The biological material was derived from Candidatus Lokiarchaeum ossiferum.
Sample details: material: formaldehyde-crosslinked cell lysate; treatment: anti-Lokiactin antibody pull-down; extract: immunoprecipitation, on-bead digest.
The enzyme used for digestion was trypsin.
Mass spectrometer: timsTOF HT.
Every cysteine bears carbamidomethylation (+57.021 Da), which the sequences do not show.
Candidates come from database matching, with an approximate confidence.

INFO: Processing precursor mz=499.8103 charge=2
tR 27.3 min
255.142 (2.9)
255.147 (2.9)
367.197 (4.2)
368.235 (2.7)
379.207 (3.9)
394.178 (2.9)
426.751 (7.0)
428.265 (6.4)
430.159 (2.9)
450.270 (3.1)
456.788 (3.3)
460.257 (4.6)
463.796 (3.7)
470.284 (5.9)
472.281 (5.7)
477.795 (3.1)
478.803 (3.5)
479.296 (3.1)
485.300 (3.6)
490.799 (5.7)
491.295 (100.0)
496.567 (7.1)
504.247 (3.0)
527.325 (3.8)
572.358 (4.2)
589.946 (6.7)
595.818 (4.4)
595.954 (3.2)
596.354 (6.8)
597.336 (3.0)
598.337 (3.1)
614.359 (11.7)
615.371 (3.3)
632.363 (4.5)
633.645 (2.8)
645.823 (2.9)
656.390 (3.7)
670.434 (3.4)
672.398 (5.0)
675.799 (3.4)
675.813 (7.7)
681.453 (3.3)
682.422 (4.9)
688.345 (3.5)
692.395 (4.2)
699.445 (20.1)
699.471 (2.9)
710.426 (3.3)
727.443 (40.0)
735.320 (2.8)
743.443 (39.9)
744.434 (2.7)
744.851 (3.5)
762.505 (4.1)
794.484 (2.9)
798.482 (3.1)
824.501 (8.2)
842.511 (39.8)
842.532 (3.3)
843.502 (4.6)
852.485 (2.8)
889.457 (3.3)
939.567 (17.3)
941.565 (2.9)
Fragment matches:
y4 472.281
y6 +TV 672.398
y7 +A 743.443
y8 +V 842.511
b4 428.265
b5 +V 527.325
b6 +S 614.359
b7 +L 727.443
b8 +P 824.501
y2-NH3 255.147
y3-NH3 368.235
b6-H2O 596.354
b6-NH3 597.336
b7-NH3 710.426
a7 699.445
parent-H2O++ 490.799
parent-NH3++ 491.295
Best candidate: RVATVSLPR
Estimated probability: 99%
Lower-ranked matches: none
Modifications: none
Formula: C43H79N15O12
Theoretical neutral mass: 997.6033 Da
Mass error: +2.8 ppm
Explained intensity: 61%
Source protein: Trypsin (P00761)